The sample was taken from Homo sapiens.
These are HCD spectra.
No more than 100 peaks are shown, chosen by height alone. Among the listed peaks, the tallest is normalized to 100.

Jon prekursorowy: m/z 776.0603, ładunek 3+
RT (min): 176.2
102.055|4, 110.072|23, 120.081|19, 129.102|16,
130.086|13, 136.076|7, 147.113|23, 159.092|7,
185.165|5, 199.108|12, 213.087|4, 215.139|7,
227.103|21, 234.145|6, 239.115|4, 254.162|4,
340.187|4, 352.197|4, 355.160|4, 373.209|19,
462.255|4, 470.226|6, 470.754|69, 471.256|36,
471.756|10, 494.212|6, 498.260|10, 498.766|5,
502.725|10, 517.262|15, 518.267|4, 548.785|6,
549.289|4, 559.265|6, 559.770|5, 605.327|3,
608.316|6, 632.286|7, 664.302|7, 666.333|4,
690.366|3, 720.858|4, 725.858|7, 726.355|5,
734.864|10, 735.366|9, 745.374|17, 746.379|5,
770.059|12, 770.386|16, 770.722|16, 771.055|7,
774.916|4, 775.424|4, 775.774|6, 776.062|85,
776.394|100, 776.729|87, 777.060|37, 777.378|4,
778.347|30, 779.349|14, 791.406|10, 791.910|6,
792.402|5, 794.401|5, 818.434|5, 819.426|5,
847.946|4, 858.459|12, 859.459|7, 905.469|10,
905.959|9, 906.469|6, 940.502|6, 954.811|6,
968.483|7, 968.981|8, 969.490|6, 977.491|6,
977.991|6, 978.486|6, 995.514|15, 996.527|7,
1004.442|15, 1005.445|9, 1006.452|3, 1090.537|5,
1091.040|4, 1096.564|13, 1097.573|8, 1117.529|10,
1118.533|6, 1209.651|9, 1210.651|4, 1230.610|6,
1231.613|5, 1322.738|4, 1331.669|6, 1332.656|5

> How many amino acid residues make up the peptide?
21 residues in total.

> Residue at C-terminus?
Lysine, symbol K.

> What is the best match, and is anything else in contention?
RDSASFNPELLTHILDGSPEK (99%)

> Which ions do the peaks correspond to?
immonium E: 102.06
immonium H: 110.07
immonium F: 120.08
y1-H2O: 129.10
y1-NH3: 130.09
y1: 147.11
internal PE-CO: 199.11
internal LT: 215.14
internal PE: 227.10
internal TH: 239.12
internal PEL: 340.19
internal LTH: 352.20
y3: 373.21
b9-NH3^2+: 494.21
y9^2+: 498.26
y9^2+ iso1: 498.77
b9^2+: 502.73
y5: 517.26
y5 iso1: 518.27
y10^2+: 548.79
y10^2+ iso1: 549.29
b10^2+: 559.27
b10^2+ iso1: 559.77
y11^2+: 605.33
y6: 632.29
b6: 664.30
b12^2+: 666.33
b13-H2O^2+: 725.86
b13-H2O^2+ iso1: 726.36
b13^2+: 734.86
b13^2+ iso1: 735.37
y7: 745.37
y7 iso1: 746.38
precursor-H2O^3+: 770.06
precursor-H2O^3+ iso1: 770.39
precursor-H2O^3+ iso2: 770.72
precursor-H2O^3+ iso3: 771.06
precursor^3+: 776.06
precursor^3+ iso1: 776.39
precursor^3+ iso2: 776.73
precursor^3+ iso3: 777.06
b7: 778.35
b7 iso1: 779.35
b14^2+: 791.41
b14^2+ iso1: 791.91
b15^2+: 847.95
y8: 858.46
y8 iso1: 859.46
b16^2+: 905.47
b18-H2O^2+: 968.48
b18-H2O^2+ iso1: 968.98
b18-H2O^2+ iso2: 969.49
b18^2+: 977.49
b18^2+ iso1: 977.99
b18^2+ iso2: 978.49
y9: 995.51
b9: 1004.44
b9 iso1: 1005.45
b9 iso2: 1006.45
b20^2+: 1090.54
b20^2+ iso1: 1091.04
y10: 1096.56
y10 iso1: 1097.57
b10: 1117.53
b10 iso1: 1118.53
y11: 1209.65
y11 iso1: 1210.65
b11: 1230.61
b11 iso1: 1231.61
y12: 1322.74
b12: 1331.67

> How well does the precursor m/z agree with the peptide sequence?
Computed m/z 776.0606, giving -0.4 ppm error.